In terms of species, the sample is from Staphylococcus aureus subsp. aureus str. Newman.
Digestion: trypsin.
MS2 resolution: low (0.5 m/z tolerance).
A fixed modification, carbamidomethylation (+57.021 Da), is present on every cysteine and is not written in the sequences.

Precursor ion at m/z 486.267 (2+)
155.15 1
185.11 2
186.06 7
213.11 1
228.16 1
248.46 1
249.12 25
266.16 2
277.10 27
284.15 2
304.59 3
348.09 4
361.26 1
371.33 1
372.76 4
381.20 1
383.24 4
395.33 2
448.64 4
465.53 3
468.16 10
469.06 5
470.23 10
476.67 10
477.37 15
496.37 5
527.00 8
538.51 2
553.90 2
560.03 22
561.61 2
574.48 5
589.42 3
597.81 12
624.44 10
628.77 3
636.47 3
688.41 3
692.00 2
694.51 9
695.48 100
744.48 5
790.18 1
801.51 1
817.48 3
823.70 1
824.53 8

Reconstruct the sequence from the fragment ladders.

The precursor at m/z 486.267, charge 2+, has a neutral mass of 970.519 Da.

y-ion ladder, read starting at the C-terminus, from H2O plus a proton (19.018):
y(n) 155.15: +136.13 = a gap, left open
y(n) 284.15: +129.00 = E
y(n) 383.24: +99.09 = V
y(n) 496.37: +113.13 = L/I
y(n) 624.44: +128.07 = K/Q
y(n) 695.48: +71.04 = A
y(n) 824.53: +129.05 = E
Delta (MH+ - last y): 147.00 = F

Series: b; read from: N-terminus; start: a proton (1.007):
b2 277.10: +276.09 = a gap (could be E + F, or E + M(+15.99), or L/I + Y, in either order)
b(n) 589.42: +312.32 = a gap consistent with R + R
b(n) 688.41: +98.99 = V
b(n) 817.48: +129.07 = E
What is left from the last b ion to MH+ less water: 136.04 = a gap, left open

Putting the steps together: FEA(K/Q)LVE(136.13 Da). This is not a full sequence. Any L could be I.

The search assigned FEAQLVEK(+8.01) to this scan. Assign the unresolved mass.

K(+8.01) accounts for the 136.13 gap (calc. 136.109).
Peptide mass: 970.521 Da (calculated).

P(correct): 0.99
Fragment annotation:
155.15  y_1
249.12  a_2
277.10  b_2
284.15  y_2
383.24  y_3
477.37  p-H2O^2
496.37  y_4
589.42  b_5
624.44  y_5
688.41  b_6
695.48  y_6
817.48  b_7
824.53  y_7